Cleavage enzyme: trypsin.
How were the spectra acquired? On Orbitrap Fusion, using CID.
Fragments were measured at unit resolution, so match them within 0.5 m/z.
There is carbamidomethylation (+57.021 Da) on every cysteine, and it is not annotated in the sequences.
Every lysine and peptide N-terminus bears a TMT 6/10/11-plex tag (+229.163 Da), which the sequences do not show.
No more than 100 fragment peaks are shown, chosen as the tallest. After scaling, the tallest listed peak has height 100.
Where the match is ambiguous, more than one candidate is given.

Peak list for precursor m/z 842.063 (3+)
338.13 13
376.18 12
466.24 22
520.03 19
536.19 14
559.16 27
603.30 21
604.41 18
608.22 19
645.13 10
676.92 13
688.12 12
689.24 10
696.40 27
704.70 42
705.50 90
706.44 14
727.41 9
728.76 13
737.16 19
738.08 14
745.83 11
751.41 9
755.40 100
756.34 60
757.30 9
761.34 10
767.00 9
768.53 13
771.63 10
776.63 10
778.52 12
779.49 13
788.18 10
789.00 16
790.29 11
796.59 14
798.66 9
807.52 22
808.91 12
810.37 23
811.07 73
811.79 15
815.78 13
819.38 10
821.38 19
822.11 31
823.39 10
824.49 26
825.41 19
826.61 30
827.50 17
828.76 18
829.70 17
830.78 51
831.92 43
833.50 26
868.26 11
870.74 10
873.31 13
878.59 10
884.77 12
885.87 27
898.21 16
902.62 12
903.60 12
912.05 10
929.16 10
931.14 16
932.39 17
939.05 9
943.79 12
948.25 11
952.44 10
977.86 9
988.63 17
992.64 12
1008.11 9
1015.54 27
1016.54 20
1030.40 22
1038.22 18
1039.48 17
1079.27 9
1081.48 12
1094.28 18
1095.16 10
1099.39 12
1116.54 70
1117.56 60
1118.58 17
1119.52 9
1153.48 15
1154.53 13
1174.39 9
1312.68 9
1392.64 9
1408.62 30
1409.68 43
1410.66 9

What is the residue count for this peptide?
The peptide is 20 residues long.

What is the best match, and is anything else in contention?
SFGSFPYTPSADSNSFHQYR
Conf.: almost certain, 99%

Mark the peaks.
[(338.13, "y2"), (466.24, "y3"), (603.30, "y4"), (1153.48, "y9"), (1408.62, "y12"), (704.70, "y12^2+"), (1015.54, "b7"), (1116.54, "b8"), (1094.28, "b18^2+"), (819.38, "y6-H2O"), (727.41, "a5"), (824.49, "a6"), (755.40, "b5 or y13^2+"), (1016.54, "b7 M+1"), (1117.56, "b8 M+1"), (1154.53, "y9 M+1")]

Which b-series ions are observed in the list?
b7, b8 and b18.

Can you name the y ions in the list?
y2, y3, y4, y9 and y12.